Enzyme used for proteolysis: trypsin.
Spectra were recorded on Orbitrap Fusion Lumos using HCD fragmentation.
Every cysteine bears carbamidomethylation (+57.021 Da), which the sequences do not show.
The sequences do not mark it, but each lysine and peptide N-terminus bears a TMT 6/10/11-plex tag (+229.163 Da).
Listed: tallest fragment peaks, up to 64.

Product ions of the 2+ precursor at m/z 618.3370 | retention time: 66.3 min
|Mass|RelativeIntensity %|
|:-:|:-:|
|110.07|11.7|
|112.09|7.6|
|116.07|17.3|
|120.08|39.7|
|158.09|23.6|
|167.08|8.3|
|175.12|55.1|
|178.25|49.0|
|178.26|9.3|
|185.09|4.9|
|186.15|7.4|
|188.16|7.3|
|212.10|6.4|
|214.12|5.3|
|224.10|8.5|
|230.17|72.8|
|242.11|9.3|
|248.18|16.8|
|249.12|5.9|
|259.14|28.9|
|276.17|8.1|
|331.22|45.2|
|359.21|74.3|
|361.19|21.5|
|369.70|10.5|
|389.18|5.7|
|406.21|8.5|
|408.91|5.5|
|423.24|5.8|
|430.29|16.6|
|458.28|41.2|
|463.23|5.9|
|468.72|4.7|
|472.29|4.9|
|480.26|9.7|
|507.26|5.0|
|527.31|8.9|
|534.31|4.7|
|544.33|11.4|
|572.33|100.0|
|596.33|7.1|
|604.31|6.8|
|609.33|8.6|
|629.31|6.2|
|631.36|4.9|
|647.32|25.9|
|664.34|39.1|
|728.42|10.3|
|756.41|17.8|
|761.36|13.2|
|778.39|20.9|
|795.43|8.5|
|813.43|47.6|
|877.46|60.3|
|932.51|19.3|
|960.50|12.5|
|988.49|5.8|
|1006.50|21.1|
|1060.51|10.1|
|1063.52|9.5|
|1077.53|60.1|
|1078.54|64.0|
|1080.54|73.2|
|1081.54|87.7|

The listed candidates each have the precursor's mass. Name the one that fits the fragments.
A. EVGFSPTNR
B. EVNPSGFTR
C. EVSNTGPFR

Option B.

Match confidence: high
Peaks accounted for: y1 175.12, y2 276.17, y3 423.24, y4 480.26, y6 664.34, y7 778.39, y8 877.46, b1 359.21, b2 458.28, b3 572.33, b5 756.41, b6 813.43, b7 960.50, y1-NH3 158.09, y2-NH3 259.14, y3-NH3 406.21, y4-NH3 463.23, y6-NH3 647.32, y7-NH3 761.36, b6-H2O 795.43, a1 331.22, a2 430.29, a3 544.33, a5 728.42, a7 932.51, parent-H2O^2 609.33, PS-H2O internal 167.08, PS internal 185.09, NP internal 212.10, VN internal 214.12, PSG-H2O internal 224.10, PSG internal 242.11, FT internal 249.12, PSGF internal 389.18, immonium R-NH3 112.09, immonium F 120.08, whole tag 230.17